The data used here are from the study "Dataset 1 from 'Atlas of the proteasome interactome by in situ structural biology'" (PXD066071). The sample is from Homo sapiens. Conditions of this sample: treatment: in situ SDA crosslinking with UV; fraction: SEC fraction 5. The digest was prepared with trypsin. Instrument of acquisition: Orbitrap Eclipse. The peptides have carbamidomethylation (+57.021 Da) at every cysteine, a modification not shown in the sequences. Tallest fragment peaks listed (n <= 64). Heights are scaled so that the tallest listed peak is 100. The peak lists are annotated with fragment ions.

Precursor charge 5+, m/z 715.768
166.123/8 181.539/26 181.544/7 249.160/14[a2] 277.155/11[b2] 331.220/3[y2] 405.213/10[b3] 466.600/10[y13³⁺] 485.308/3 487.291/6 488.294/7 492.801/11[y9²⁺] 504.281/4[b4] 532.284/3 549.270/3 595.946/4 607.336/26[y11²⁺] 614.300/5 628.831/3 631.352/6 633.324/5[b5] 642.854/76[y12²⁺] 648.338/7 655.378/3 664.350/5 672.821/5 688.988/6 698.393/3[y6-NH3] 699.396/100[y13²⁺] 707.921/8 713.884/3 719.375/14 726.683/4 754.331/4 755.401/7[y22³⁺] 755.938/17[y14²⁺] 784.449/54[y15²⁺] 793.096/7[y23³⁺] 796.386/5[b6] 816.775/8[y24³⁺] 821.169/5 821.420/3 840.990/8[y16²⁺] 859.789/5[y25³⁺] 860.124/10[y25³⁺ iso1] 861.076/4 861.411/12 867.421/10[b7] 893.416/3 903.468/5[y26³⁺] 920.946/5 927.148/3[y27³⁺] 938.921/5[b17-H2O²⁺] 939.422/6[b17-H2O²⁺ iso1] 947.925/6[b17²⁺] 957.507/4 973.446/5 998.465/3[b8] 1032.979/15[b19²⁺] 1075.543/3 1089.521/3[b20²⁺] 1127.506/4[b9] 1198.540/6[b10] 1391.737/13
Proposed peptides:
  LYQVEYAMEAIGHAGTCLGILANDGVLLAAERR	high, 99%
PTMs: only the fixed ones
Monoisotopic mass: 3573.8072 Da
Bonds covered: 18 of 32
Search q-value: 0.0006
Precursor neutral mass: 3573.804 Da